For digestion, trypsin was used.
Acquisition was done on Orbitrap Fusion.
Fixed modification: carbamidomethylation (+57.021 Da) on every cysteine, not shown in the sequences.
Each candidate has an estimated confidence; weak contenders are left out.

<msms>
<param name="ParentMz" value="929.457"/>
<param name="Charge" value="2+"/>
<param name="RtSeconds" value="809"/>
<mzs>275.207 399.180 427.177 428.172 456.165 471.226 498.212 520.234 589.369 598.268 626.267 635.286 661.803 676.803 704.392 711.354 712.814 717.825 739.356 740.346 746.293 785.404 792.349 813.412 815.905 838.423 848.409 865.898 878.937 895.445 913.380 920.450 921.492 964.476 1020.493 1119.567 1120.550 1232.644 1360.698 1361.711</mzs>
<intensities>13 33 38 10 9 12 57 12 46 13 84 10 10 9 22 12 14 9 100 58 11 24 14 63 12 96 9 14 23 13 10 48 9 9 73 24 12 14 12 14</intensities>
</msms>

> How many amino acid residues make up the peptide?
Its length is 20 residues.

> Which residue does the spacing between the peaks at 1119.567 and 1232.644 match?
The gap comes to 113.077. The residue that fits is leucine or isoleucine (L/I), residue mass 113.084.

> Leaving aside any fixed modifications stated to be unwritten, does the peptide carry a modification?
Nope.

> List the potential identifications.
  TMGHAGAIVGGSDDTAAAKK (0.99)

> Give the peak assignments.
y2: 275.207
y6: 589.369
y7: 704.392
y11: 1020.493
y12: 1119.567
y13: 1232.644
y15: 1360.698
y18^2: 813.412
y19^2: 878.937
b4: 427.177
b5: 498.212
b7: 626.267
b8: 739.356
b9: 838.423
b10: 895.445
b14^2: 635.286
b18^2: 792.349
b15-18^2: 676.803
a4: 399.180
prec-18^2: 920.450
y15 isotope: 1361.711